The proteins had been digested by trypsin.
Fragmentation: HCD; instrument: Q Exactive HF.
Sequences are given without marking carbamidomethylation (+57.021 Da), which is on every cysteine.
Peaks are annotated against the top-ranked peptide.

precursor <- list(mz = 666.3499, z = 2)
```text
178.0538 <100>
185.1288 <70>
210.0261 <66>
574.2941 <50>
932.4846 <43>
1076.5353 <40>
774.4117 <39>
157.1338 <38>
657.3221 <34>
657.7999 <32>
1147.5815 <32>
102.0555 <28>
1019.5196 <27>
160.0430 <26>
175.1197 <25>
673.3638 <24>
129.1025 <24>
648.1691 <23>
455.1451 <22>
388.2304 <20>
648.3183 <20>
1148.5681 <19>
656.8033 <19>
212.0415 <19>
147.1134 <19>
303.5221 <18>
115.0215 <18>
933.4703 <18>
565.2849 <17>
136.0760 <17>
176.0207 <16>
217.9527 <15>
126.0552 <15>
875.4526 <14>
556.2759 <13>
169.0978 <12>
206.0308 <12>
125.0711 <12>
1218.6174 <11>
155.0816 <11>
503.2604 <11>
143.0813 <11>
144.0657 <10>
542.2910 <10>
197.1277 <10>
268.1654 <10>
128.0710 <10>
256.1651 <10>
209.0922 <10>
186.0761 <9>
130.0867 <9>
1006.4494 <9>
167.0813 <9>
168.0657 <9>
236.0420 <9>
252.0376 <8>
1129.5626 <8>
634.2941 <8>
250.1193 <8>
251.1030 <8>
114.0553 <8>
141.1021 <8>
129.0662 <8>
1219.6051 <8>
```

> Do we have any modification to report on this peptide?
None to report.

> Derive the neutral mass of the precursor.
Multiplying (m/z − 1.00728) by 2 gives a neutral mass of 1330.685 Da.

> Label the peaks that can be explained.
175.1197 (y1); 388.2304 (y3); 503.2604 (y4); 574.2941 (y5); 673.3638 (y6); 774.4117 (y7); 875.4526 (y8); 932.4846 (y9); 1019.5196 (y10); 1076.5353 (y11); 1147.5815 (y12); 1218.6174 (y13); 185.1288 (b2); 256.1651 (b3); 556.2759 (y5-H2O); 1129.5626 (y12-H2O); 565.2849 (y12-H2O++); 157.1338 (a2)

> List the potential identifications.
IAAGSGTTVADVNR - almost certain

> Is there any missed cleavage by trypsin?
No.

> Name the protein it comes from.
Signal recognition particle protein (ffh, A0ABT6THC9, Cohnella hashimotonis), residues 401 to 414.

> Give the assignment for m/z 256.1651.
Assignment for m/z 256.1651: b3, i.e. the first 3 residues (IAA), charge 1+.

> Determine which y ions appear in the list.
y1, y3, y4, y5, y6, y7, y8, y9, y10, y11, y12 and y13.